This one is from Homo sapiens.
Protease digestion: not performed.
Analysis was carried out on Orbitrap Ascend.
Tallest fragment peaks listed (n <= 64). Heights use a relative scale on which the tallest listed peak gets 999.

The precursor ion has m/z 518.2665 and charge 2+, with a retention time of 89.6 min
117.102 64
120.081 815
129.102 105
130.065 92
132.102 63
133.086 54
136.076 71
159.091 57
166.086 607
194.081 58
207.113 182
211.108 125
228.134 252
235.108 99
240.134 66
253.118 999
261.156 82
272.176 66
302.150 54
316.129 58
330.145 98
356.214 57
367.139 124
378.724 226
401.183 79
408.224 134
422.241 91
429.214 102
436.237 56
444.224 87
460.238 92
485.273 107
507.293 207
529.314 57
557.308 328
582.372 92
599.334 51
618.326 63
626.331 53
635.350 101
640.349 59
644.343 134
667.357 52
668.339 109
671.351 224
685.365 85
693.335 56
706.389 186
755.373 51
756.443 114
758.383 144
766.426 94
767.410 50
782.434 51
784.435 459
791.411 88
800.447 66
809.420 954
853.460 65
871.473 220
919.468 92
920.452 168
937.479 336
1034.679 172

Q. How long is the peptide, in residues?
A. A total of 9 residues.

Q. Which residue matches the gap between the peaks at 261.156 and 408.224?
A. The gap is 147.068, which matches phenylalanine (F), residue mass 147.068.

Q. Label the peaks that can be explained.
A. 120.081 [imm(F)], 507.293 [y4], 706.389 [y6], 408.224 [y3], 129.102 [y1-H2O], 635.350 [y5], 330.145 [b3], 261.156 [y2], 401.183 [b4], 853.460 [y7], 618.326 [y5-NH3], 302.150 [a3]

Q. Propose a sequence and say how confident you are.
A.
#1 [Gln->pyro-Glu]-QAFAQVFNK: 99%

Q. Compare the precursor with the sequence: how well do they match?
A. We calculate m/z 518.2665, so the error is -0.1 ppm.

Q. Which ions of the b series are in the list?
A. b3 and b4.

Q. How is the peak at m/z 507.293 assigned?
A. m/z 507.293 corresponds to y4, i.e. the last 4 residues (VFNK), charge 1+.

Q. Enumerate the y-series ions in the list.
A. y2, y3, y4, y5, y6 and y7.